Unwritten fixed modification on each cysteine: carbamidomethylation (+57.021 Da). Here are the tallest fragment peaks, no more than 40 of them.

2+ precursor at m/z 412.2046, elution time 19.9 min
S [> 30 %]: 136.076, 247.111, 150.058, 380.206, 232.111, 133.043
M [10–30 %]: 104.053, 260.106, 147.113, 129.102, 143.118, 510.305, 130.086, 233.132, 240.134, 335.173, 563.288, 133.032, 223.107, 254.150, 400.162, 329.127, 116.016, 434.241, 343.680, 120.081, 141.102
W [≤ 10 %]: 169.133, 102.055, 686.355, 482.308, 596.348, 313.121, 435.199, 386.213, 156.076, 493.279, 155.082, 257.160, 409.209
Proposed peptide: M[+15.9949]LEVGMK
Match probability: 0.98
Modifications: oxidation on M1; Calculated mass: 822.3979 Da; Mass error: -4.0 ppm; Matched intensity: 27%; Backbone bonds with an ion: 4 of 6; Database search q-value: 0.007; Measured neutral mass: 822.395 Da
Identified fragments: 147.113: y1 | 335.173: y3 | 434.241: y4 | 563.288: y5 | 129.102: y1-H2O | 130.086: y1-NH3 | 233.132: a2 | 380.206: precursor-CH4SO++ | 102.055: imm(E) | 104.053: imm(M)

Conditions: Digest: trypsin. Fragmentation by HCD; spectra measured on Q Exactive HF.